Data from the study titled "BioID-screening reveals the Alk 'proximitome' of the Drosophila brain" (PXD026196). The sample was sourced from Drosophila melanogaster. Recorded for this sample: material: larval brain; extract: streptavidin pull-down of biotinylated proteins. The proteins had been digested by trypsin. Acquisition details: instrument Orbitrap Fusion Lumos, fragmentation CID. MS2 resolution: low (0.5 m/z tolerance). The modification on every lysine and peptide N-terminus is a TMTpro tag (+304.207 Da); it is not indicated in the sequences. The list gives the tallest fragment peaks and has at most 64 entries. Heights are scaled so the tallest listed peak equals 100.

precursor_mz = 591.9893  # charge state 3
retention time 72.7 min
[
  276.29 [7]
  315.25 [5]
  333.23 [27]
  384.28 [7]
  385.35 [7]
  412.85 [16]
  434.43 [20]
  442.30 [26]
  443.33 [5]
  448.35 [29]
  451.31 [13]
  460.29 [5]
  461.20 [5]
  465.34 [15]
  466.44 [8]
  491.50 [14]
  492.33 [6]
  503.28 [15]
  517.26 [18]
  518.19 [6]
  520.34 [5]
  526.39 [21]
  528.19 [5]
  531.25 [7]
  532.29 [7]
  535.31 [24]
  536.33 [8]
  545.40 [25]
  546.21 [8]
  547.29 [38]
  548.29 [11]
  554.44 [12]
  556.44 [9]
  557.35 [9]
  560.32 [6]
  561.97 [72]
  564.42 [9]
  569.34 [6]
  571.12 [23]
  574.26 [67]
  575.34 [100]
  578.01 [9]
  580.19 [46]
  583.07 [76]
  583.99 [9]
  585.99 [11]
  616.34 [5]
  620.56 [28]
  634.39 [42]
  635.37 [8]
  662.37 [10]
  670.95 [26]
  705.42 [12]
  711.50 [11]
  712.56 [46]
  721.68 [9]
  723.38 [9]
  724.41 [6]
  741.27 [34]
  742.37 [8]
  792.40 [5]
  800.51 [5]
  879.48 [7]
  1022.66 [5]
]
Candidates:
#1 MFQIASSAVTTGTR: 99%
Molecular formula: C70[13C]7H129N19[15N]2O24S; Monoisotopic mass: 1772.9416 Da; Precursor mass error: +2.5 ppm; Explained intensity: 40%; Bond coverage: 10 of 13; Precursor neutral mass: 1772.946 Da; Stretches of unproven order: M1-Q3, I4-A5
Fragment ions: y2 at 276.29, y3 at 333.23, y5 at 535.31, y6 at 634.39, y7 at 705.42, y8 at 792.40, y9 at 879.48, b3 at 711.50, b8++ at 571.12, b9++ at 620.56, b10++ at 670.95, b11++ at 721.68, b13++ at 800.51, y3-H2O at 315.25, y5-H2O at 517.26, y6-H2O at 616.34, b7-H2O++ at 526.39, b8-H2O++ at 561.97, b11-H2O++ at 712.56, b12-H2O++ at 741.27, precursor-H2O+++ at 585.99, y5-H2O isotope at 518.19, y5 isotope at 536.33, y6 isotope at 635.37